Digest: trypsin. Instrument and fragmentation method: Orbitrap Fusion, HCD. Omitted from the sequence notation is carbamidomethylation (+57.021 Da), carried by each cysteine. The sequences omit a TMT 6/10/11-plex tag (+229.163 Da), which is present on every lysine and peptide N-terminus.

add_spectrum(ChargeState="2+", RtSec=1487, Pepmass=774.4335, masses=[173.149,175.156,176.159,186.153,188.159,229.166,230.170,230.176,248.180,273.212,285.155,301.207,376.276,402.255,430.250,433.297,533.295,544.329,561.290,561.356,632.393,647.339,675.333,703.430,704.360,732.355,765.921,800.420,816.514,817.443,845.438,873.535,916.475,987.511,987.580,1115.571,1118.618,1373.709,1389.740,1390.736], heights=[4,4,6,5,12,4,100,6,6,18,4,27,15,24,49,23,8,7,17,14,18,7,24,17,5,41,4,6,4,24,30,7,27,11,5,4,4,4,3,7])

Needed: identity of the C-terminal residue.
K (lysine).

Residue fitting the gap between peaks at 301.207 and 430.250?
The peaks are 129.043 apart, matching glutamate (E) with residue mass 129.043.

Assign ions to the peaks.
- cleaved tag, 230.17
- b_2, 430.25
- b_5, 732.36
- b_6, 845.44
- b_1, 301.21
- b_7, 916.48
- a_2, 402.26
- a_6, 817.44
- b_4, 675.33
- y_2, 433.30
- y_4, 632.39
- a_1, 273.21
- b_3, 561.29
- y_5, 703.43
- y_1, 376.28
- y_3, 561.36
- b_8, 987.51
- a_3, 533.30
- a_4, 647.34
- y_7, 873.54
- y_3-NH3, 544.33
- a_5, 704.36
- y_8, 987.58
- b_9, 1115.57
- precursor-NH3^2+, 765.92
- y_6, 816.51
- int NGL, 285.16
- y_9, 1118.62

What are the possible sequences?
{"AEMNGLAAQGK": "99%"}

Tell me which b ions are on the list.
b1, b2, b3, b4, b5, b6, b7, b8 and b9.